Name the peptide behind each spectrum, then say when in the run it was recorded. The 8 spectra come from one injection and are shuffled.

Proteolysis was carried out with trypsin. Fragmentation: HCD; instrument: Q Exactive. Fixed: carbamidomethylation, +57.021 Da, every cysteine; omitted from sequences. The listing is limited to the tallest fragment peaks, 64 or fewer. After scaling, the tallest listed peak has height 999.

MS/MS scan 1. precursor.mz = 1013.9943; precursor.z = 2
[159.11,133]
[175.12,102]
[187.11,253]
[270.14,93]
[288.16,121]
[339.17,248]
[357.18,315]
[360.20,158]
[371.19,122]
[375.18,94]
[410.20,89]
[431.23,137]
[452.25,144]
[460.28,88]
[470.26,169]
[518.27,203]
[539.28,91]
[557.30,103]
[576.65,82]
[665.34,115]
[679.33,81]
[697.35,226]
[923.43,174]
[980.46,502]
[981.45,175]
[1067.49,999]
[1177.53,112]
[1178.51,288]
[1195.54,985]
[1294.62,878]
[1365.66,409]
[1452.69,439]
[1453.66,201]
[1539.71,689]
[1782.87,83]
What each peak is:
a2	159.11
y1	175.12
b2	187.11
b3-H2O	270.14
b3	288.16
b4-H2O	357.18
y3	360.20
b4	375.18
y4	431.23
b5-H2O	470.26
y5	518.27
b6-H2O	557.30
y6	665.34
y9	923.43
y10	980.46
y11	1067.49
y12-H2O	1177.53
y12-NH3	1178.51
y12	1195.54
y13	1294.62
y14	1365.66
y15	1452.69
y16	1539.71
Matches:
  SVTSLSSAVQSGGSNFSAGQR, 99%
Recorded at 42.5 min

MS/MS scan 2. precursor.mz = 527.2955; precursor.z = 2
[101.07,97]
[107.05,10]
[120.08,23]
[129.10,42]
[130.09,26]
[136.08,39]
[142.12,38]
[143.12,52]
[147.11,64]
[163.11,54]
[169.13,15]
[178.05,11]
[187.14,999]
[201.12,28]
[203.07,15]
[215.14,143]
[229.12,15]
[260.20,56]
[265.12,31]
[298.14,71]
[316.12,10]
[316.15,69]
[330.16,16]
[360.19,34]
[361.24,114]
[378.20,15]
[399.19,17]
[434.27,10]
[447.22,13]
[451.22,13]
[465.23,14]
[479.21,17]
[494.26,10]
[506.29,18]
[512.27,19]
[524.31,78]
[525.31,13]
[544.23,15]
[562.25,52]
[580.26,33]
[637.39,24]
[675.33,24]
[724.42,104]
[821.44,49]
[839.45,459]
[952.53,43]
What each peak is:
y1-H2O	129.10
y1-NH3	130.09
immonium Y	136.08
y1	147.11
a2	187.14
internal-SL	201.12
internal-DS	203.07
b2	215.14
internal-LD	229.12
y2	260.20
internal-YT	265.12
internal-LDS-H2O	298.14
internal-LDS	316.15
b3	330.16
internal-LYT-H2O	360.19
y3	361.24
internal-LYT	378.20
b4-H2O	399.19
internal-DSLY	479.21
y4-H2O	506.29
b5-H2O	512.27
y4	524.31
y5	637.39
b6-H2O	675.33
y6	724.42
y7-H2O	821.44
y7	839.45
y8	952.53
Matches:
  TLDSLYTLK, 99%
Recorded at 46.6 min

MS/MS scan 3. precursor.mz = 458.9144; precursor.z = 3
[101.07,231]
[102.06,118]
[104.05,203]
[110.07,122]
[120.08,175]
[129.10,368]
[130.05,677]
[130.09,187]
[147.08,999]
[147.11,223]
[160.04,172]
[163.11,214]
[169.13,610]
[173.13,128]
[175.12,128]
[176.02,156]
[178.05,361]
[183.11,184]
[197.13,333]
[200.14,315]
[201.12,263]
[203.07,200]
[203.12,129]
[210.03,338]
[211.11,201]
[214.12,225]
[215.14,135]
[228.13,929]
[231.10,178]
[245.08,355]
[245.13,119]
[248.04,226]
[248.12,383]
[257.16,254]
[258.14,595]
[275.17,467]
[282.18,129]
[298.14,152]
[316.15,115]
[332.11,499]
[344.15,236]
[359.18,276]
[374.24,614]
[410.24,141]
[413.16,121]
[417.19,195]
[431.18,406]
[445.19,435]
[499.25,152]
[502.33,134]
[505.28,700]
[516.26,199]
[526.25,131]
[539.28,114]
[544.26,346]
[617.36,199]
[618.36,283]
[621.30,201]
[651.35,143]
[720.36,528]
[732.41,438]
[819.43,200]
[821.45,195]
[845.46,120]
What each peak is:
immonium Q	101.07
immonium E	102.06
immonium M	104.05
y1-H2O	129.10
y1-NH3	130.09
y1	147.11
a2	173.13
b2-H2O	183.11
b2	201.12
y2-H2O	257.16
y2-NH3	258.14
y2	275.17
b3-H2O	298.14
b3	316.15
internal-SDE	332.11
internal-DEV	344.15
internal-NIM	359.18
y3	374.24
internal-SDEV	431.18
b4	445.19
y4	505.28
a5	516.26
b5-H2O	526.25
b5	544.26
y5	618.36
y6	732.41
Matches:
  LSDEVVNIMVQK, 99%
Recorded at 48.7 min

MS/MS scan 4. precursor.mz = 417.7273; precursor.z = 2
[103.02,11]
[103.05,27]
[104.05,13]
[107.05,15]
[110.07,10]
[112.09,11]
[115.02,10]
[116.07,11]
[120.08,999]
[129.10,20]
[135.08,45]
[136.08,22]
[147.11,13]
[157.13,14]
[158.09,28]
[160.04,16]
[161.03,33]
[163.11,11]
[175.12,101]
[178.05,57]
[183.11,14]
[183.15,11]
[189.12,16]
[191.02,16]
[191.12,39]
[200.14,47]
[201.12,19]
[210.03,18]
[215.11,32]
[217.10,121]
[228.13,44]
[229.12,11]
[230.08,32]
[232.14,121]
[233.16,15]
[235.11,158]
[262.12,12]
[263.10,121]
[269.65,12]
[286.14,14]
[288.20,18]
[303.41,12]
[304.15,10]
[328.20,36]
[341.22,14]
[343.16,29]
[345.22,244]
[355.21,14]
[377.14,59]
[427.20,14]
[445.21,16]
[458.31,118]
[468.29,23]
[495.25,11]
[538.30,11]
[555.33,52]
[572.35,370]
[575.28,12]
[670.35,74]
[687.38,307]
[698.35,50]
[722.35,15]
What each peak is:
immonium R-NH3	112.09
immonium F	120.08
y1-NH3	158.09
y1	175.12
internal-NI-CO	200.14
y2-NH3	215.11
internal-NI	228.13
internal-DN	230.08
y2	232.14
a2	235.11
b2	263.10
y3-NH3	328.20
internal-NIL	341.22
internal-DNI	343.16
y3	345.22
b3	377.14
y4	458.31
y5	572.35
y6-NH3	670.35
y6	687.38
Matches:
  FDNILGR, 99%
Recorded at 42.5 min

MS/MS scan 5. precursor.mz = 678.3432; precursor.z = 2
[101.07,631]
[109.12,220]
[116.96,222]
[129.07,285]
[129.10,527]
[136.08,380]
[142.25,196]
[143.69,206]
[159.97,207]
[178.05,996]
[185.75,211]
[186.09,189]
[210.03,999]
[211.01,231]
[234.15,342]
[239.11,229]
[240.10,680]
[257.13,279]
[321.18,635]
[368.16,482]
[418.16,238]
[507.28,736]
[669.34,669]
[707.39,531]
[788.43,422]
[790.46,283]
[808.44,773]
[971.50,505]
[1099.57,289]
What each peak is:
a1	101.07
y1-H2O	129.10
immonium Y	136.08
y2	234.15
b2-H2O	239.11
b2-NH3	240.10
b2	257.13
y3	321.18
b3-NH3	368.16
y5	507.28
parent-H2O²⁺	669.34
y7	707.39
y8	808.44
y9	971.50
y10	1099.57
Matches:
  QQQYTTVSVSSK, 99%
Recorded at 32.3 min

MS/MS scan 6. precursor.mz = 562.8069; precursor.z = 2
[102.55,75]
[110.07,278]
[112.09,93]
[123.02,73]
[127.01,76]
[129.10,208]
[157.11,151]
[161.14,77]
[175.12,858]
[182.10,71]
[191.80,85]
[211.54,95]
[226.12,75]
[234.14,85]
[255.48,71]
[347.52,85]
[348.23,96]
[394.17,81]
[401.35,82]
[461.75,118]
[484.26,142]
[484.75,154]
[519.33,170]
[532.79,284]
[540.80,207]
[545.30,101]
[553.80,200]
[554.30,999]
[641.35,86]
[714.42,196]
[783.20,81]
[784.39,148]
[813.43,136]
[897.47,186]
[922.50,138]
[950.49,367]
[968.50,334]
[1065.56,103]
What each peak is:
immonium H	110.07
immonium R-NH3	112.09
y1-H2O	157.11
y1	175.12
y4	484.26
y8²⁺	484.75
parent-H2O²⁺	553.80
parent-NH3²⁺	554.30
b5	641.35
y6	784.39
b7	813.43
y7	897.47
a8	922.50
b8	950.49
y8	968.50
Matches:
  RAIYHATHR, 99%
Recorded at 24.1 min

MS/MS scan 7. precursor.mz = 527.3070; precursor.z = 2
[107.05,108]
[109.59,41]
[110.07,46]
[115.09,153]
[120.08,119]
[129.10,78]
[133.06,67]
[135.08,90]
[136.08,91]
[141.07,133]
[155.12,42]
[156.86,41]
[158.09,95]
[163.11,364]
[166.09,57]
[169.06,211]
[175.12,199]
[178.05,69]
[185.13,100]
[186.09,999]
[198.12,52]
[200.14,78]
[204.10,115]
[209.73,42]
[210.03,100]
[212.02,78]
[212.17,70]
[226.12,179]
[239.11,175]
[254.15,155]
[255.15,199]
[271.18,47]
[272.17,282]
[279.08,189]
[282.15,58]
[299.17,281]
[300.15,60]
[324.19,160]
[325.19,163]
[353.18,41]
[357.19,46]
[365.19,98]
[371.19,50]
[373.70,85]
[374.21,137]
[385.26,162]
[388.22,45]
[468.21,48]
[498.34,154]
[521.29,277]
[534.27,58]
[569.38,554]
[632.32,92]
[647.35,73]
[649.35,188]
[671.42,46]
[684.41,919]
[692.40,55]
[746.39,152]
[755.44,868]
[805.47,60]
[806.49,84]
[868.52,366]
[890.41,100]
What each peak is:
a2	158.09
b2-NH3	169.06
y1	175.12
internal-LA	185.13
b2	186.09
y2-NH3	255.15
a3	271.18
y2	272.17
b3-NH3	282.15
b3	299.17
b4-NH3	353.18
internal-LADA	371.19
y3	385.26
b5-NH3	468.21
y4	498.34
y5	569.38
y6	684.41
y7	755.44
y8	868.52
Matches:
  ANLADALLPR, 99%
Recorded at 50.5 min

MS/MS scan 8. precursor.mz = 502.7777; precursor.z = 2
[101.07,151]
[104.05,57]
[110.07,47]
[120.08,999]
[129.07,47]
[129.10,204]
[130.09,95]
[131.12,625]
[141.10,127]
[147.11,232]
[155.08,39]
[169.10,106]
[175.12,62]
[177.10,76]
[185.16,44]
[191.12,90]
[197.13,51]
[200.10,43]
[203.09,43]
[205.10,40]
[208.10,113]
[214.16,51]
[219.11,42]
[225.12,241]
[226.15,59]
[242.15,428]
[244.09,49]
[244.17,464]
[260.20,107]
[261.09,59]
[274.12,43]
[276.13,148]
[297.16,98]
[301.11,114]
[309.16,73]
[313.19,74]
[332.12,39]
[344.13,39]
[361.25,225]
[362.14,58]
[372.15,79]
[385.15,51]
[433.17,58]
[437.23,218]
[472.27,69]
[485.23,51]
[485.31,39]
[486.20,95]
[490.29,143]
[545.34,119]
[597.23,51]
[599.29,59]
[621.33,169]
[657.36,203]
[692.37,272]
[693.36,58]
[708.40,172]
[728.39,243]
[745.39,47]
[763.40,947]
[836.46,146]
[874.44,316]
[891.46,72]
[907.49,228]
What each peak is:
immonium Q	101.07
immonium M	104.05
y1-H2O	129.10
y1-NH3	130.09
y1	147.11
a2	214.16
b2-NH3	225.12
b2	242.15
y2	260.20
internal-AAM	274.12
b3	313.19
internal-MET-H2O	344.13
y3	361.25
internal-MET	362.14
y8-H2O²⁺	437.23
y4-H2O	472.27
y4	490.29
y5	621.33
y6	692.37
y7-H2O	745.39
y7	763.40
y8-NH3	874.44
y8	891.46
Matches:
  LQAAMETLK, 99%
Recorded at 37.2 min